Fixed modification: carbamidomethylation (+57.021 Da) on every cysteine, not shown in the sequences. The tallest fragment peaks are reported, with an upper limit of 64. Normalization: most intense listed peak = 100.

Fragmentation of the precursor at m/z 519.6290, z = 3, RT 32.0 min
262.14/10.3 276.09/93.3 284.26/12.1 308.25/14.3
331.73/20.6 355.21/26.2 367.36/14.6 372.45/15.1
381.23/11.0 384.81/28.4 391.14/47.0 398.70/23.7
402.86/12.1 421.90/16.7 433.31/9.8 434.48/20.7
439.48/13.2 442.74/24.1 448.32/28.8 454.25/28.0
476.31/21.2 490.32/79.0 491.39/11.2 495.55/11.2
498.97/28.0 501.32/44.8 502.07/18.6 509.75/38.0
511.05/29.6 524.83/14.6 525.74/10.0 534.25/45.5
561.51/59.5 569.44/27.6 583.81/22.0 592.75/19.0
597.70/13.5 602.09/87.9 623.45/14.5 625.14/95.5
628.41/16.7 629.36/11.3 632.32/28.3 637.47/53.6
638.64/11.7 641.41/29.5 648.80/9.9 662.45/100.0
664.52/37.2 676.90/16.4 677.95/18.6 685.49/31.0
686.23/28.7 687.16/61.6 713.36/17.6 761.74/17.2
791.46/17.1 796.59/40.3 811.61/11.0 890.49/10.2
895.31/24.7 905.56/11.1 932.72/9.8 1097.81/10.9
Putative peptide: SPVAVDKVVTAVDTR, near certain
PTMs: none
Calculated mass: 1555.8570 Da
Mass error: +5.3 ppm
Bond coverage: 11 of 14
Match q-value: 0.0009
Measured neutral mass: 1555.865 Da
Order not fixed by the main ion series: S1-P2, K7-V8, T14-R15
Explained peaks: y(2) 276.09 | b(3) 284.26 | y(6)^2+ 331.73 | b(4) 355.21 | y(7)^2+ 381.23 | y(3) 391.14 | b(8)^2+ 398.70 | b(9)-H2O^2+ 439.48 | b(9)^2+ 448.32 | b(5) 454.25 | y(4) 490.32 | y(4) iso1 491.39 | b(10)^2+ 498.97 | b(11)^2+ 534.25 | y(5) 561.51 | b(6) 569.44 | b(12)^2+ 583.81 | y(11)^2+ 602.09 | y(12)^2+ 637.47 | b(13)^2+ 641.41 | y(6) 662.45 | y(13)^2+ 687.16 | b(8) 796.59

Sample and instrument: Conditions of this sample: organism: Thraustochytrium sp; strain: ATCC 26185; material: cells; treatment: NaCl 0 g/L. The sample was digested using trypsin. Precursor fragmentation: CID. The fragment scans are low resolution (about ±0.5 m/z).